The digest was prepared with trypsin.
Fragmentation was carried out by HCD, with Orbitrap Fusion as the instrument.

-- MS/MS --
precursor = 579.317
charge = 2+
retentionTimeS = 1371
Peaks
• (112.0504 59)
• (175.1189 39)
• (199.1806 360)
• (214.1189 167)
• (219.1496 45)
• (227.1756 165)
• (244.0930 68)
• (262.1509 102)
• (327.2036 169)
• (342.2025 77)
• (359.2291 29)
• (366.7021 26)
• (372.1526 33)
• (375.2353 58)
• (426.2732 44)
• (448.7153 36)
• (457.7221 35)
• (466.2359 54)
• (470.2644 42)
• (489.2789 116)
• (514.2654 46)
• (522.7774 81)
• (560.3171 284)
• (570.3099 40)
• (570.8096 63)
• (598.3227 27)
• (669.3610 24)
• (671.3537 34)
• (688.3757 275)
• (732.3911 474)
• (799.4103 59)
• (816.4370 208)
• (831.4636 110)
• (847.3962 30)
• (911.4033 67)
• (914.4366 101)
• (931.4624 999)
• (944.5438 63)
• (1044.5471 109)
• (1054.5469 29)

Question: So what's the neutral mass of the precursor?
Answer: With 1.00728 as the proton mass, (m/z − 1.00728) × 2 = 1156.619 Da.

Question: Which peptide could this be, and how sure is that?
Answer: LLDQQANLSR
Conf.: almost certain

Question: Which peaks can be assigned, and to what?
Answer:
  175.1189 y1 +R
  262.1509 y2 +S
  375.2353 y3 +L
  489.2789 y4 +N
  560.3171 y5 +A
  688.3757 y6 +Q
  816.4370 y7 +Q
  931.4624 y8 +D
  466.2359 y8 2+
  1044.5471 y9 +L
  522.7774 y9 2+
  227.1756 b2 +LL
  342.2025 b3 +D
  470.2644 b4 +Q
  598.3227 b5 +Q
  669.3610 b6 +A
  671.3537 y6-NH3
  799.4103 y7-NH3
  914.4366 y8-NH3
  457.7221 y8-NH3 2+
  514.2654 y9-NH3 2+
  199.1806 a2
  570.3099 p-H2O 2+
  570.8096 p-NH3 2+
  244.0930 int DQ
  372.1526 int DQQ

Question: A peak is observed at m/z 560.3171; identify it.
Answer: The peak at m/z 560.3171 belongs to y5, i.e. the last 5 residues (ANLSR), charge 1+.

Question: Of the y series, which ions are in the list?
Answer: y1, y2, y3, y4, y5, y6, y7, y8 and y9.

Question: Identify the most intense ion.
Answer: Identity of m/z 931.4624: y8 - the last 8 residues (DQQANLSR), charge 1+.